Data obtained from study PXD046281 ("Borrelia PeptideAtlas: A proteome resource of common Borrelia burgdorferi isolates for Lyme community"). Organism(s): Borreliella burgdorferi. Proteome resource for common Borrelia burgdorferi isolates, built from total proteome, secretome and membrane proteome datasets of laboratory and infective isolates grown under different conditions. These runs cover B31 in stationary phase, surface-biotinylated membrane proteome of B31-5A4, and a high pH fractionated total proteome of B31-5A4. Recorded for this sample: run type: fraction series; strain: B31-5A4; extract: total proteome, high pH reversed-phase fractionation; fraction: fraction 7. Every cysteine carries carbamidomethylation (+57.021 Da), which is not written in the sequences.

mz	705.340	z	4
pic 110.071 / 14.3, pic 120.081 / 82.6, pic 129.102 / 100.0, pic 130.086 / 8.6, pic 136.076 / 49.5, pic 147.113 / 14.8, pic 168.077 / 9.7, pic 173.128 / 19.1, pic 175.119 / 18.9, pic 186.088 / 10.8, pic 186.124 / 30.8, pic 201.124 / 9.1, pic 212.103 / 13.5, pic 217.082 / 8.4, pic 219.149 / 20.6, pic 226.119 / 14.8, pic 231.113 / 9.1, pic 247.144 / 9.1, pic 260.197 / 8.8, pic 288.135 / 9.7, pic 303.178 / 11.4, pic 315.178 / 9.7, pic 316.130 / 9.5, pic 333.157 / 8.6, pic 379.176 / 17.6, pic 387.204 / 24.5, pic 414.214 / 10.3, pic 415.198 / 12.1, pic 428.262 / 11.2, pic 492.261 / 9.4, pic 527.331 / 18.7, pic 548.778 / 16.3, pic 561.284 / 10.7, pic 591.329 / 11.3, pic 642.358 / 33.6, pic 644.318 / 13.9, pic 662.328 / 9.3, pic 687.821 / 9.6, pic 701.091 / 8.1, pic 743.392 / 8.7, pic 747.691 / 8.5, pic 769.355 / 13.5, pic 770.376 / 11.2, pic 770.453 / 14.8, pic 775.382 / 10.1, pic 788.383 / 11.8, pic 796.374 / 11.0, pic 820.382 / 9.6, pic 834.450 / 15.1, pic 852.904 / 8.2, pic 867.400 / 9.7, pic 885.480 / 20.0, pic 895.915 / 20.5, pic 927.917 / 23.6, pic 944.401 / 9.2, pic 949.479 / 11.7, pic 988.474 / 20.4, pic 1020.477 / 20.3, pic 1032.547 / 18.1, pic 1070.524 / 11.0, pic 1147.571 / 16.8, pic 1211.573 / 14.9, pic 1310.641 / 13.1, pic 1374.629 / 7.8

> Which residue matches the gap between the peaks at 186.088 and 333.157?
Observed difference: 147.069. Matching residue: phenylalanine (F). Residue mass: 147.068.

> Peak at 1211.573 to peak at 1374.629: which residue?
A residue mass of 163.063, that of tyrosine (Y), matches the observed gap of 163.056.

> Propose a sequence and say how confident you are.
QGFVFTVGKSETYYDFDKDVIGM(+15.99)R
Match probability: 99%

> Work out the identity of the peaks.
imm F = 120.08, imm Y = 136.08, y6-CH4SO = 642.36, int(GK) = 186.12, y15(2+) = 927.92, int(FV-CO) = 219.15, y15-CH4SO(2+) = 895.92, y17-CH4SO(2+) = 988.47, y17(2+) = 1020.48, y8-CH4SO = 885.48, int(TV-CO) = 173.13, y1 = 175.12, y5-CH4SO = 527.33, y9-CH4SO = 1032.55, y3 = 379.18, y10-CH4SO = 1147.57, y9(2+) = 548.78, y7 = 834.45, y10 = 1211.57, y7-CH4SO = 770.45, y12(2+) = 769.36, y11-CH4SO = 1310.64, b4-NH3 = 415.20, y8 = 949.48, y5 = 591.33, y4-CH4SO = 428.26, y20(3+) = 796.37, b2 = 186.09, b5-H2O = 561.28, b4-H2O = 414.21, b2-H2O = 168.08, y3-CH4SO = 315.18, y11(2+) = 687.82, b3-NH3 = 316.13, y4 = 492.26, b6-H2O = 662.33, int(FV) = 247.14, int(TV) = 201.12, b3 = 333.16, int(SE) = 217.08, b15-H2O(2+) = 852.90, precursor-NH3(4+) = 701.09, y11 = 1374.63

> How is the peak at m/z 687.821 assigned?
The peak at m/z 687.821 belongs to y11(2+), i.e. the last 11 residues (YDFDKDVIGMR), charge 2+.